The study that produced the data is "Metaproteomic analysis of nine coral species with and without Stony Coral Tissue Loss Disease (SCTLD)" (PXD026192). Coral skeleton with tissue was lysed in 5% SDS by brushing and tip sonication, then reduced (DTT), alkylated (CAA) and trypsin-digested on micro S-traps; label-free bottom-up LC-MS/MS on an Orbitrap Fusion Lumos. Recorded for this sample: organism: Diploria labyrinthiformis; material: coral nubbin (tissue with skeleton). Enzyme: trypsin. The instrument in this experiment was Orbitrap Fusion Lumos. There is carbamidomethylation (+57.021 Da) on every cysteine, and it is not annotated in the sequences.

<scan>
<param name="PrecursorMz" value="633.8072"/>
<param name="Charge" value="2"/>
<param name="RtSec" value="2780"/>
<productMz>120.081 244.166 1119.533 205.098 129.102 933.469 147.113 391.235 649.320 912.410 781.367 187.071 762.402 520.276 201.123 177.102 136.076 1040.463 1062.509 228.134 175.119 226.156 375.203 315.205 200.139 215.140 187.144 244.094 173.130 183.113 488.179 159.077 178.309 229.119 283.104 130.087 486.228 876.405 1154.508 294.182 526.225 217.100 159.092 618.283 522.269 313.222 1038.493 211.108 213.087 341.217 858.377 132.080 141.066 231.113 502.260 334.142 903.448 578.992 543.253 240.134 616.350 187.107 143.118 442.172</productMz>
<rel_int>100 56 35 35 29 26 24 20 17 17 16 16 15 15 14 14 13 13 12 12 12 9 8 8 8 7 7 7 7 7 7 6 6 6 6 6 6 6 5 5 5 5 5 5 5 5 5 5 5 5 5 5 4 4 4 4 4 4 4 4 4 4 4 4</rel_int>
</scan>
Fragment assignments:
y1 +K	147.113
y2 +P	244.166
y3 +F	391.235
y4 +E	520.276
y5 +E	649.320
y6 +L	762.402
y8 +GN	933.469
y9 +E	1062.509
y10 +G	1119.533
b2 +FG	205.098
b3 +E	334.142
b6 +GNL	618.283
y1-H2O	129.102
y1-NH3	130.087
y2-H2O	226.156
y4-H2O	502.260
b5-NH3	488.179
a2	177.102
internal GE-CO	159.077
internal GE	187.071
internal NL-CO	200.139
internal NL	228.134
internal GEG	244.094
imm. F	120.081
Proposed sequence: FGEGNLEEFPK - 0.99
Mods: none | Theoretical neutral mass: 1265.5928 Da | Mass error: +5.5 ppm | Share of listed intensity explained: 65% | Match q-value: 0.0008 | Neutral mass: 1265.600 Da | Residues whose order the peaks leave open: G4-N5